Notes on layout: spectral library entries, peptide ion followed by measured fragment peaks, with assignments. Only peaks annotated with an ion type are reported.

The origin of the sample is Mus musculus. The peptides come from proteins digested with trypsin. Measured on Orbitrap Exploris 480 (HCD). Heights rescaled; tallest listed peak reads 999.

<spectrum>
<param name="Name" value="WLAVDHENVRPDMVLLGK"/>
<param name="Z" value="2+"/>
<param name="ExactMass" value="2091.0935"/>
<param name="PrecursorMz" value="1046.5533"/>
<mz>110.0710 129.1019 130.0857 147.1124 159.0913 186.1236 204.1338 272.1752 300.1700 317.2175 344.1992 371.2071 430.3017 442.2824 470.2787 529.3694 585.3022 660.4114 694.3626 708.3438 716.8489 722.3597 754.4043 773.8618 782.3709 811.9152 823.4016 831.9051 851.4007 861.4543 872.4951 879.4516 879.9385 888.4495 896.9724 936.4800 944.9904 953.5110 965.4565 973.5017 1028.5939 1037.5526 1038.0454 1064.5122 1127.6652 1220.6135 1224.6692 1241.7004 1370.7438 1432.6954 1507.8041 1563.7310 1622.8334 1634.8177 1662.8119 1721.9154 1775.8984 1792.9407</mz>
<ab>144 289 143 235 254 167 776 918 848 679 65 891 440 101 89 94 143 255 111 112 222 193 545 84 300 156 151 697 186 176 195 88 179 999 444 98 473 185 143 184 236 258 612 160 101 183 67 308 334 265 425 67 375 82 122 76 110 127</ab>
<ann>"imm(H)" "y1-H2O" "y1-NH3" "y1" "imm(W)" "y2-H2O" "y2" "a2" "b2" "y3" "internal-MVL" "b3" "y4" "a4" "b4" "y5" "b5" "y6" "a6" "b12-NH3++" "b12++" "b6" "y13++" "b13-NH3++" "b13++" "y14++" "b14-NH3++" "b14++" "b7" "y15++" "y8" "b15-H2O++" "b15-NH3++" "b15++" "y16++" "b16-NH3++" "b16++" "y17++" "b8" "b17++" "y9" "precursor-H2O++" "precursor-NH3++" "b9" "y10" "b10" "y11-NH3" "y11" "y12" "b12" "y13" "b13" "y14" "a14" "b14" "y15" "b15" "y16"</ann>
</spectrum>
Match confidence: near certain